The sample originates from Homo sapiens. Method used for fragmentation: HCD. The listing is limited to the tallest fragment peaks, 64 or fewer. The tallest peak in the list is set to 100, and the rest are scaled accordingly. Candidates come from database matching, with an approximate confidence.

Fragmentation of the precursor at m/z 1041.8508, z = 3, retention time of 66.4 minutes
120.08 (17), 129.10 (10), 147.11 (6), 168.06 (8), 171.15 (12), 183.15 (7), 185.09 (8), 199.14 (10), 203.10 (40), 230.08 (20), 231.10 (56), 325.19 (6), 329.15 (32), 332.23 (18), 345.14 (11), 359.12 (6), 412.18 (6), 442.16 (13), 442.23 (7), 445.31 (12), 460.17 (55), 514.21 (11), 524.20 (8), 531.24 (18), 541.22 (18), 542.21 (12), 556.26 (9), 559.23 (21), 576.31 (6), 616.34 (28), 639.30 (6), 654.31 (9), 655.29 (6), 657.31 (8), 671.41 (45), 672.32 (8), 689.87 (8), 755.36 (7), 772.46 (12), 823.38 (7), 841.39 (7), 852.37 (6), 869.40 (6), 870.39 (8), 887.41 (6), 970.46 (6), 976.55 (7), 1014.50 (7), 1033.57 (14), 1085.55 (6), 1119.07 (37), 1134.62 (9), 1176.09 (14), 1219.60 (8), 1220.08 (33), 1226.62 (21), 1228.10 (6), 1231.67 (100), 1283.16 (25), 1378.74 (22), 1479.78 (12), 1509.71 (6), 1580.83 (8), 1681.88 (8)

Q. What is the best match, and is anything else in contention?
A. {"TENDVLTNPISEETTTFPTGGFTPEIGKK": 0.99}

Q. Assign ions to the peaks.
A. 147.11 (y1) | 332.23 (y3) | 445.31 (y4) | 671.41 (y6) | 772.46 (y7) | 976.55 (y9) | 1033.57 (y10) | 1134.62 (y11) | 1231.67 (y12) | 616.34 (y12^2) | 1378.74 (y13) | 689.87 (y13^2) | 1479.78 (y14) | 1580.83 (y15) | 1681.88 (y16) | 1119.07 (y21^2) | 1176.09 (y22^2) | 1226.62 (y23^2) | 1283.16 (y24^2) | 231.10 (b2) | 345.14 (b3) | 460.17 (b4) | 559.23 (b5) | 672.32 (b6) | 887.41 (b8) | 129.10 (y1-H2O) | 442.16 (b4-H2O) | 541.22 (b5-H2O) | 542.21 (b5-NH3) | 654.31 (b6-H2O) | 655.29 (b6-NH3) | 755.36 (b7-H2O) | 869.40 (b8-H2O) | 870.39 (b8-NH3) | 203.10 (a2) | 531.24 (a5) | 230.08 (int(ND)) | 325.19 (int(NPI)) | 329.15 (int(NDV)) | 359.12 (int(END)) | 442.23 (int(NDVL)) | 556.26 (int(PISEE)) | 657.31 (int(PISEET)) | 120.08 (Imm-F)

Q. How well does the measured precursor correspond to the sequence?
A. A theoretical m/z of 1041.8505 puts the error at +0.3 ppm.

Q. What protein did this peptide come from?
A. Sperm equatorial segment protein 1 (SPESP1, Q6UW49), residues 85 to 113.

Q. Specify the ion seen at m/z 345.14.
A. m/z 345.14: b3, the first 3 residues (TEN), charge 1+.

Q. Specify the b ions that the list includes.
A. b2, b3, b4, b5, b6 and b8.